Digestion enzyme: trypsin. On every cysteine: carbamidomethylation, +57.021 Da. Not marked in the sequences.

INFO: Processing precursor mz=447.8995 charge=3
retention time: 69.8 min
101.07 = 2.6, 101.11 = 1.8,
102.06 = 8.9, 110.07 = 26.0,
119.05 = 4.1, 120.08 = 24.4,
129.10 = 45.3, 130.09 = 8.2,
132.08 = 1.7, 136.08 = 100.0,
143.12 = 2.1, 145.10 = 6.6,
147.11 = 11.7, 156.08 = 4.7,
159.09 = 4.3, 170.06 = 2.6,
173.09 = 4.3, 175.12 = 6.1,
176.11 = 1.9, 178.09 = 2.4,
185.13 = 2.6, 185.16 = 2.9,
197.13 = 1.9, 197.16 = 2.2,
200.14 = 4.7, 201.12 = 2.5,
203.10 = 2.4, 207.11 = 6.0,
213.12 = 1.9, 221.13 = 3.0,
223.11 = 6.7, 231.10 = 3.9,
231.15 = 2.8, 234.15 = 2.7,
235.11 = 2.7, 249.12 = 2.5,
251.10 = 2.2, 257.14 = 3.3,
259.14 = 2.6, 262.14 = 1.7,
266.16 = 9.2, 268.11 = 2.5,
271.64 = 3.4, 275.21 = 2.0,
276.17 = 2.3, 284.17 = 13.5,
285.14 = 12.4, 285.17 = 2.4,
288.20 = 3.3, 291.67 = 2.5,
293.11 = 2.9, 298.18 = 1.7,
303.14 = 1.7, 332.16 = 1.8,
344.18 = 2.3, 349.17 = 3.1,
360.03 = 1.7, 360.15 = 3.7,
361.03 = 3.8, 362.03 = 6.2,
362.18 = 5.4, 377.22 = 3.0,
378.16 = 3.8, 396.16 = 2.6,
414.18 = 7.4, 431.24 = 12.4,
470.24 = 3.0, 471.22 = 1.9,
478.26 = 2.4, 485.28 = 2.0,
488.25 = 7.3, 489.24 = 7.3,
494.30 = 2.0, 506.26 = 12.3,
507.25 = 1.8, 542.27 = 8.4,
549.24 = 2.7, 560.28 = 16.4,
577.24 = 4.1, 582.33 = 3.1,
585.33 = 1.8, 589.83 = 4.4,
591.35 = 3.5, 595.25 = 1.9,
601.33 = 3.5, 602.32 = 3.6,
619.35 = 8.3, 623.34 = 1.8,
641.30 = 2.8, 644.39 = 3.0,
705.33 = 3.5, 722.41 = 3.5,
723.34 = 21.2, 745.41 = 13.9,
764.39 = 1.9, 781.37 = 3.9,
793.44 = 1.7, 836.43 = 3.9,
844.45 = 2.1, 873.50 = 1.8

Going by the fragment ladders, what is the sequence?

Precursor m/z 447.8995 at 3+ works out to 1340.677 Da neutral mass.

y series from the C-terminal end, starting value H2O + H+ (19.018):
y1 147.11: +128.09 = K
y2 284.17: +137.06 = H
y3 431.24: +147.07 = F
y4 560.28: +129.04 = E
y5 723.34: +163.06 = Y
y6 836.43: +113.09 = L/I
MH+ - last y ion: 505.25 = an unassigned stretch

b-ion series, N-terminus onward, starting at 1.007 (a proton):
b2 276.17: +275.16 = a gap consistent with F + K
b3 377.22: +101.05 = T
b4 506.26: +129.04 = E
b5 619.35: +113.09 = L/I

These singly charged ions give only part of the sequence: (275.16 Da)TELYEFHK. Each L may be isoleucine.

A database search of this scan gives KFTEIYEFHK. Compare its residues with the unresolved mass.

275.16: KF, 275.163 by calculation
Calculated mass 1340.676 Da; observed 1340.677 Da.

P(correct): 0.99
Identified fragments:
* 101.11 = a1
* 102.06 = immonium E
* 110.07 = immonium H
* 120.08 = immonium F
* 129.10 = y1-H2O
* 130.09 = y1-NH3
* 136.08 = immonium Y
* 147.11 = y1
* 203.10 = internal-TE-CO
* 221.13 = internal-FT-CO
* 231.10 = internal-TE
* 249.12 = internal-FT
* 257.14 = internal-FH-CO
* 259.14 = b2-NH3
* 266.16 = y2-H2O
* 271.64 = y4-H2O++
* 276.17 = b2
* 284.17 = y2
* 285.14 = internal-FH
* 293.11 = internal-YE
* 360.15 = internal-FTE-H2O
* 362.18 = y5++
* 377.22 = b3
* 378.16 = internal-FTE
* 414.18 = internal-EFH
* 431.24 = y3
* 478.26 = a4
* 488.25 = b4-H2O
* 489.24 = b4-NH3
* 506.26 = b4
* 542.27 = y4-H2O
* 560.28 = y4
* 577.24 = internal-YEFH
* 591.35 = a5
* 601.33 = b5-H2O
* 602.32 = b5-NH3
* 619.35 = b5
* 705.33 = y5-H2O
* 723.34 = y5
* 764.39 = b6-H2O
* 836.43 = y6